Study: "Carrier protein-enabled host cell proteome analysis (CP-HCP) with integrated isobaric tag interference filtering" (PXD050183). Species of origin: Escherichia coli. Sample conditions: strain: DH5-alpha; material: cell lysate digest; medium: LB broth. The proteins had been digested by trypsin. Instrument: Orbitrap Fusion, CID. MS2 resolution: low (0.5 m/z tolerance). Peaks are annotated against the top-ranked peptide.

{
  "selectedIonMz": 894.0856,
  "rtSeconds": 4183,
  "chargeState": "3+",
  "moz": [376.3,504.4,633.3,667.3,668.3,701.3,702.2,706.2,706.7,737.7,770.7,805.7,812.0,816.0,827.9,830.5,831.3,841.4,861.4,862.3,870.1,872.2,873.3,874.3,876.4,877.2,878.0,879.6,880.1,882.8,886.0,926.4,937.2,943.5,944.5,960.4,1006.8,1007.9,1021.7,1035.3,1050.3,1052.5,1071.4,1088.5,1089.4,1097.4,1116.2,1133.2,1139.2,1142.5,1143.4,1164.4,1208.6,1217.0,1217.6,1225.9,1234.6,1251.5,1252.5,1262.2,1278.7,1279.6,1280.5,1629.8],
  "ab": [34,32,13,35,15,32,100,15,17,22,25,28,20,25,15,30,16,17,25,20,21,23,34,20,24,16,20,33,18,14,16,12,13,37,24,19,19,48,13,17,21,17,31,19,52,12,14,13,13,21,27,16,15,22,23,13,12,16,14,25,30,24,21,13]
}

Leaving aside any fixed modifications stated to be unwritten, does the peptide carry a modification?
Yes, namely a TMT 6/10/11-plex tag on K21.

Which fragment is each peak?
376.3 y1 +K(+229.16), 504.4 y2 +Q, 667.3 y3 +Y, 830.5 y4 +Y, 1088.5 y6 +EE, 1251.5 y7 +Y, 805.7 y11(2+), 1097.4 y17(2+), 943.5 b8, 1071.4 b10 +GA, 1142.5 b11 +A, 861.4 b16(2+), 1007.9 b18(2+) +EY, 1089.4 b19(2+) +Y, 1234.6 y7-NH3, 701.3 a6, 668.3 y3 iso1, 831.3 y4 iso1, 944.5 b8 iso1, 1252.5 y7 iso1

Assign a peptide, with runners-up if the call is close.
NGEWQNDVGAASSIYEEYYQK(+229.16)
ID confidence: 99%
Also possible: -